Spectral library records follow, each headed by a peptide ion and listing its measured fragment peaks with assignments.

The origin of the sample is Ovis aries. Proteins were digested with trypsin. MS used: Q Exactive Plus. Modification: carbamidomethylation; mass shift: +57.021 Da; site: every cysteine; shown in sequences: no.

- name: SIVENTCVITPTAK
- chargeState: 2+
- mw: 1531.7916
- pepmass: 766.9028
#Mass	I %	label
110.072	5
120.081	3
128.107	4
129.102	10	y1-H2O
130.086	4	y1-NH3
133.043	5	Imm-C(cam)
136.076	6
147.113	8	y1
171.113	4	int TP-CO
173.128	100	a2
175.119	2
181.097	3	int TP-H2O
185.165	2	int IV-CO
188.103	2	int NT-CO
199.108	4	int TP
200.139	4	y2-H2O
201.123	87	b2
210.025	5
213.160	3	int IV
215.139	3	int IT
216.098	7	int NT
218.150	13	y2
226.083	3	int EN-H2O
229.118	17	int VE
232.111	3	int CV-CO
244.094	4	int EN
252.134	5	int PTA-H2O
255.170	4
260.106	10	int CV
262.084	4	int TC
270.145	6	int PTA
282.181	3	b3-H2O
285.118	2
288.155	2
300.191	16	b3
301.190	5	y3-H2O
319.198	7	y3
327.130	6	int ENT-H2O
329.182	4
334.177	3
343.163	6	int VEN
345.141	3	int ENT
353.181	3
361.153	5	int TCV
371.192	3	int TPTA
373.190	8	int CVI
376.127	4	int NTC
384.188	4
393.251	2
396.151	2
398.241	13	y4-H2O
416.250	92	y4
426.198	2
429.236	4	b4
444.207	4	int VENT
458.168	2
473.272	4
474.235	4	int TCVI
475.192	5
478.191	2
487.160	3
495.218	5
496.205	3
499.289	8	y5-H2O
505.172	2	int ENTC
513.225	4
517.298	50	y5
543.783	3	y10-H2O^2+
544.281	4	y10-NH3^2+
569.196	2
571.256	2
586.226	3
587.217	2
604.238	4
609.291	2
612.372	3	y6-H2O
626.315	3	b6-H2O
627.306	2
630.382	30	y6
644.325	3	b6
665.354	3
671.320	2
672.303	3
686.279	2
689.328	2
700.299	2
729.450	18	y7
801.348	2
889.481	22	y8
935.393	5
990.529	15	y9
1086.556	4	y10-H2O
1087.549	8	y10-NH3
1104.570	17	y10
1198.569	2
1215.606	3	y11-H2O
1216.598	6	y11-NH3
1233.617	15	y11
1315.652	2	b12
1332.684	7	y12
END
Confidence: secure, 99%

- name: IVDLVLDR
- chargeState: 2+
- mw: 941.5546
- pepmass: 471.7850
#Mass	I %	label
69.071	3
70.066	14
72.081	24	Imm-V
74.061	1
84.045	2
84.081	3
86.097	100	Imm-L/I
88.040	1	Imm-D
110.072	4
112.087	2	Imm-R-NH3
120.081	17
129.102	3
130.086	1
132.102	1
134.045	1
136.076	15
143.118	1
147.113	2
156.077	1
158.092	3	y1-NH3
173.128	1
175.119	26	y1
185.165	41	a2
187.144	1
197.128	1
201.123	4	int DL-CO
211.144	1
212.103	2
213.160	11	b2
215.103	2	int VD
221.077	1
229.118	7	int DL
233.092	2
235.083	1
252.108	3
253.089	1
253.117	1
273.119	4	y2-NH3
290.146	2	y2
305.162	1
314.148	1
322.187	1
328.186	15	b3
386.203	5	y3-NH3
403.229	6	y3
435.271	3
435.332	6
448.229	1
449.231	2
453.343	20
459.269	1
485.269	1	y4-NH3
502.298	8	y4
548.358	2
572.353	1
615.382	16	y5
663.384	2
713.381	1	y6-NH3
730.408	32	y6
777.423	1
829.478	6	y7
END
Confidence: secure, 99%

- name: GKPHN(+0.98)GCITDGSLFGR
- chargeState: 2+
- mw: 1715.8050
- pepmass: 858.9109
#Mass	I %	label
120.081	11	Imm-F
126.055	10
129.102	29
130.086	4
133.042	4	Imm-C(cam)
136.075	13
138.055	14
144.065	4
147.113	9
156.077	5
158.092	3	y1-NH3
159.092	4
162.102	4
166.061	22
167.081	4
168.065	4
169.097	3	b2-NH3
169.134	3
175.118	18	y1
178.053	4
183.149	3
185.165	3
186.075	4
186.124	7	b2
201.123	3	int SL
202.082	3
204.087	8
207.125	16	int PH-CO
210.026	8
212.103	4
226.119	5
232.141	5	y2
235.119	77	int PH
244.165	3
253.093	6	int HN(+0.98)
253.131	9
254.150	5
260.106	5
263.077	3
266.149	3	b3-NH3
278.161	3
283.144	3
283.175	3	b3
332.133	4
338.182	7
350.147	12	int PHN(+0.98)
379.208	3	y3
391.205	5
407.167	3	int PHN(+0.98)G
420.236	14	b4
428.287	11
432.256	4
438.247	4
535.262	9	b5
590.260	3
591.259	6
592.266	6
609.265	3
613.245	3
618.334	8	y6-H2O
619.328	3	y6-NH3
628.303	3
636.346	61	y6
680.278	3	int PHN(+0.98)GCI
707.308	3
708.816	9	y13-H2O^2+
709.318	9	y13-NH3^2+
717.823	35	y13^2+
722.817	15
751.374	9	y7
757.354	10	y14-H2O^2+
757.842	8	y14-NH3^2+
764.734	3
766.352	50	y14^2+
829.319	3
850.404	4	p-NH3^2+
852.423	20	y8
896.349	8
904.480	3
965.500	10	y9
966.338	3
984.374	7
1050.584	4
1051.586	5
1071.516	4
1072.521	8
1083.444	4
1125.531	8	y10
1161.464	11
1162.492	7
1163.474	3
1182.560	55	y11
1251.572	8
1279.572	13	y12-H2O
1280.570	17	y12-NH3
1281.551	9
1297.583	100	y12
1434.650	16	y13
1435.628	10
1531.692	6	y14
END
Confidence: secure, 99%

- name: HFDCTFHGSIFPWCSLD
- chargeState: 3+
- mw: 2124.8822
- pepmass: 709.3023
#Mass	I %	label
147.112	15
157.061	8
159.091	61	Imm-W
173.128	56	int SI-CO
175.119	16
183.149	6
185.128	6
187.087	6
201.123	31	int SI
217.134	6	int FP-CO
220.075	6	int CS-CO
224.103	8
230.059	6	int CS-H2O
232.141	9
236.103	8
245.128	7	int FP
246.181	6
247.128	17	y2
248.069	12	int CS
256.144	44	int PW-CO
257.140	30	a2
263.139	10
282.123	10
284.139	62	int PW
285.135	52	b2
301.130	6
305.181	12
331.208	10
333.198	6
343.144	11	int CSL-H2O
353.161	11
361.153	7	int CSL
382.153	6	b3-H2O
400.160	9	b3
414.213	6
422.180	20
440.194	7
444.167	16	int PWC
459.190	9
473.188	21	b7^2+
494.271	46
499.708	6
500.216	7
501.698	34	b8^2+
522.704	11
531.212	13
536.208	50	b9-H2O^2+
542.264	8
545.214	100	b9^2+
578.748	12
587.757	47
592.751	60	b10-H2O^2+
601.756	90	b10^2+
609.298	26
661.300	33
661.791	24
666.285	8	b11-H2O^2+
675.288	95	b11^2+
680.335	11
718.387	14
723.814	10	b12^2+
777.322	8	y6
780.312	10	a6
786.838	8
790.300	8	b6-H2O
795.366	13
803.358	8
808.306	35	b6
823.393	33
831.470	8
834.458	13
842.388	7
844.435	9
855.960	8
862.447	12
917.373	10	a7
945.367	19	b7
988.486	9
994.531	6
1002.390	8	b8
1023.510	22
1037.460	7
1038.451	7
1065.442	16
1071.417	10	b9-H2O
1081.574	7
1089.418	18	b9
1092.535	8
1174.496	12
1183.554	10
1184.507	23
1202.502	29	b10
1204.525	11
1212.515	8
1213.524	8
1321.588	16
1322.574	12
1332.561	6
1349.578	57	b11
1572.672	6
END
Confidence: secure, 99%

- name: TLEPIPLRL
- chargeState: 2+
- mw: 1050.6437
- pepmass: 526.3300
#Mass	I %	label
74.061	8	a1
75.428	2
84.045	12	Imm-E-H2O
84.081	14
86.097	100	Imm-L/I
88.040	3
96.292	4
96.881	2
101.071	10
102.055	9	Imm-E
104.053	6
110.071	18
116.072	2
120.081	52
127.086	4
129.102	12
130.049	3
130.065	5
130.086	7
133.043	3
136.075	11
143.118	6
147.113	14
158.091	2
159.091	9
166.086	3
169.078	2
169.133	2
173.127	2
175.088	3
175.118	10
176.105	3
180.076	3
183.149	12	int PI-CO
184.074	2
185.128	2
185.164	11
186.123	3
187.108	5
187.144	78	a2
195.088	3
197.128	4	b2-H2O
199.180	4
201.123	8
205.529	2
208.072	4
209.091	4
210.022	2
211.144	7	int PI
213.159	7
215.139	33	b2
219.149	2
225.099	3
243.132	3	int LE
249.673	3	y4^2+
253.074	7
260.196	7
281.070	18
283.144	3
288.203	3	y2
294.179	3
313.154	6
328.223	3
344.181	3	b3
350.218	3
367.241	3
368.229	3
373.281	5
393.561	2
396.228	2
401.286	3	y3
476.652	3
481.314	8	y4-NH3
498.338	34	y4
533.302	3
595.393	11
611.418	4	y5
696.391	4
708.475	60	y6
764.279	4
837.519	13	y7
END
Confidence: secure, 99%

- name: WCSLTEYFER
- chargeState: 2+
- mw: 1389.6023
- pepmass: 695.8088
#Mass	I %	label
101.071	3
102.055	3	Imm-E
104.053	3
110.071	9
112.087	3	Imm-R-NH3
115.087	3
120.081	16	Imm-F
129.102	6
130.065	14
130.086	3
132.081	15
133.043	4	Imm-C(cam)
136.076	11	Imm-Y
147.112	4
156.081	9
158.092	7	y1-NH3
159.091	100	Imm-W
170.060	31
173.128	5	int SL-CO
175.119	52	y1
186.123	3
187.086	10
201.123	23	int SL
203.102	3	int TE-CO
204.113	12
211.086	3
215.139	2	int LT
217.133	9
228.113	7
228.134	4
229.118	10
231.096	3	int TE
239.081	6
240.047	4
243.059	3
245.128	31
247.090	11
248.070	4	int CS
249.160	3
257.075	2
263.139	2
274.101	3
277.118	2	int FE
277.154	3
280.107	5
283.143	2
287.134	4	y2-NH3
302.096	15
303.177	3
304.160	5	y2
308.103	9
319.122	12	a2
321.156	9
325.129	3
326.113	7
330.089	6
338.182	4
343.140	13
347.117	13	b2
357.250	4
358.212	17
394.158	4	int TEY
400.097	3
413.202	3
416.140	4	b3-H2O
416.262	4
431.215	3	int SLTE
434.148	3	b3
434.201	4	y3-NH3
434.243	4
451.225	10	y3
493.281	3
521.278	3
529.345	4
581.307	3
597.268	3	y4-NH3
614.292	36	y4
661.339	2
676.415	7
677.399	3
678.361	14
725.325	4	y5-H2O
726.318	2
743.335	20	y5
787.447	2
792.388	3
800.354	3
804.472	6
844.382	47	y6
933.515	6
957.466	24	y7
959.484	3
1026.488	6	y8-H2O
1044.498	79	y8
1047.554	14
1160.628	3
1186.512	3	y9-H2O
1187.512	6	y9-NH3
1204.528	33	y9
1207.522	3
END
Confidence: secure, 99%